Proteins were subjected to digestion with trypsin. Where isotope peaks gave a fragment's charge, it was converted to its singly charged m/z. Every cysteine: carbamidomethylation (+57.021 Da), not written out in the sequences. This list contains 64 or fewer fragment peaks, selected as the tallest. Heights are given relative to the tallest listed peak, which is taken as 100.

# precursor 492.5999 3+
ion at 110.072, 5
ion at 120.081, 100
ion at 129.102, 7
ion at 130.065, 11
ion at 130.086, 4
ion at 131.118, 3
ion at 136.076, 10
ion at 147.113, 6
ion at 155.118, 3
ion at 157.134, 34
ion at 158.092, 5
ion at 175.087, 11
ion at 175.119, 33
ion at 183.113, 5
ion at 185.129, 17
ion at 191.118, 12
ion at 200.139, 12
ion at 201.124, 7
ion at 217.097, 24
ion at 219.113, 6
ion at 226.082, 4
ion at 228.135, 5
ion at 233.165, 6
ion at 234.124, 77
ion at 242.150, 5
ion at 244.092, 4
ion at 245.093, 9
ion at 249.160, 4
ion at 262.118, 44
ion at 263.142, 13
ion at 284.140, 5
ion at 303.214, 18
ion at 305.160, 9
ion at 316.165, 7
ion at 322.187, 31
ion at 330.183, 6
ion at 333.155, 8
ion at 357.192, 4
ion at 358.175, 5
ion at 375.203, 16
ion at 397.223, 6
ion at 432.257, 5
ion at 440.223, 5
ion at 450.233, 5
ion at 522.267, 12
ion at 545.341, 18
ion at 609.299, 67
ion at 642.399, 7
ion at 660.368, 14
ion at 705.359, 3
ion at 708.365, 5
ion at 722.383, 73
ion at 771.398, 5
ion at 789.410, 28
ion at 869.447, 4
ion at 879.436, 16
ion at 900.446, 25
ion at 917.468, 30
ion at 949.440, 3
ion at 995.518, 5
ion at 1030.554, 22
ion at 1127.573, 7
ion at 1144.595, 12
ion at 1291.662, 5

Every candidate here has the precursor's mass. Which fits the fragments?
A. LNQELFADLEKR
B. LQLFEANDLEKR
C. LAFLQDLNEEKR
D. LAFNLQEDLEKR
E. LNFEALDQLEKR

LAFNLQEDLEKR (D).

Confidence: 0.99
Assigned peaks: 175.119 y1; 303.214 y2; 432.257 y3; 545.341 y4; 660.368 y5; 789.410 y6; 917.468 y7; 1030.554 y8; 1144.595 y9; 1291.662 y10; 185.129 b2; 158.092 y1-NH3; 771.398 y6-H2O; 900.446 y7-NH3; 450.233 y7-H2O^2; 1127.573 y9-NH3; 157.134 a2; 333.155 internal-AFN; 375.203 internal-FNL; 120.081 imm. F